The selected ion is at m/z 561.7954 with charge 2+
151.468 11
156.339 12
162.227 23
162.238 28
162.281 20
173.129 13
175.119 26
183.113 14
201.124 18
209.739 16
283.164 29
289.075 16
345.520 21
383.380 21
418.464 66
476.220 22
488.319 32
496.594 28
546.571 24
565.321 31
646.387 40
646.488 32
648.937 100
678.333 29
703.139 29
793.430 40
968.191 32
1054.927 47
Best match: LSEM[+15.9949]SASLLR (99%)
PTMs: oxidation on M4
Molecular formula: C46H83N13O17S
Theoretical neutral mass: 1121.5751 Da
Bond coverage: 5 of 9
Precursor neutral mass: 1121.576 Da
Annotated peaks: 175.119 (y1); 488.319 (y4); 646.387 (y6); 793.430 (y7); 201.124 (b2); 183.113 (b2-H2O); 173.129 (a2)

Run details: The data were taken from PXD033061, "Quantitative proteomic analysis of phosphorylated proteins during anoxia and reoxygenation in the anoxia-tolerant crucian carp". The analysed material came from Carassius carassius. Sample conditions: material: brain; extract: phosphopeptides (TiO2 enrichment). Peptides were produced with trypsin as the protease. The measurements were made on Q Exactive.